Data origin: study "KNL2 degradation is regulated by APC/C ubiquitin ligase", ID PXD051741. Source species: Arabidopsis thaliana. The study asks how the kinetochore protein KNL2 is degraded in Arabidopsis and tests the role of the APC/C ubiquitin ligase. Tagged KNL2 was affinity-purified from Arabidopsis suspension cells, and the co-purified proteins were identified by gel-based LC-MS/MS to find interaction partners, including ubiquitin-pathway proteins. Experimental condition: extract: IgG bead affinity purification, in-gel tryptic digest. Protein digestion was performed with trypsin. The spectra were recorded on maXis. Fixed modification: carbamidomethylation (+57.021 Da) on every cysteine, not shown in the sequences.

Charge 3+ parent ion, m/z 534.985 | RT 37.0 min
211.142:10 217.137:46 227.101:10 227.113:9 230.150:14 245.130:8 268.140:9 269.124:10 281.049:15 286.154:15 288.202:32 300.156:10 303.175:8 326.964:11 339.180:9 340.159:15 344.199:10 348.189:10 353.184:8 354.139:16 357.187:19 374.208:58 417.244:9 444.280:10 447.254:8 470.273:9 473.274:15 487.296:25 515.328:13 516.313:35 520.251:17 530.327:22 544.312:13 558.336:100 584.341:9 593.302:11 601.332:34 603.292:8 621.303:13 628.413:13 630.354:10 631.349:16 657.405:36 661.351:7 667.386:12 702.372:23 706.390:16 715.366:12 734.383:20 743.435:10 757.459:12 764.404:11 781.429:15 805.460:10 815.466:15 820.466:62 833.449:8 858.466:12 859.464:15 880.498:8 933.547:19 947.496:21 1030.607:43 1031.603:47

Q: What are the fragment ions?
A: [(303.175, "y2 +QR"), (374.208, "y3 +A"), (487.296, "y4 +L"), (558.336, "y5 +A"), (657.405, "y6 +V"), (820.466, "y7 +Y"), (933.547, "y8 +L"), (1030.607, "y9 +P"), (245.130, "b2 +MI"), (344.199, "b3 +V"), (286.154, "y2-NH3"), (357.187, "y3-NH3"), (470.273, "y4-NH3"), (217.137, "a2"), (473.274, "int PLYV"), (544.312, "int PLYVA"), (1031.603, "y9 M+1")]

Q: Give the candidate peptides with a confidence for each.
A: MIVTKPLYVALAQR (confidence 0.99)

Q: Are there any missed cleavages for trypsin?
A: The peptide contains none.

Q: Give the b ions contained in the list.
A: b2 and b3.

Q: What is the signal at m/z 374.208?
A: m/z 374.208 is y3: the last 3 residues (AQR), charge 1+.

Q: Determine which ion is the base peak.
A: Ion y5 is the peak at m/z 558.336: the last 5 residues (ALAQR), charge 1+.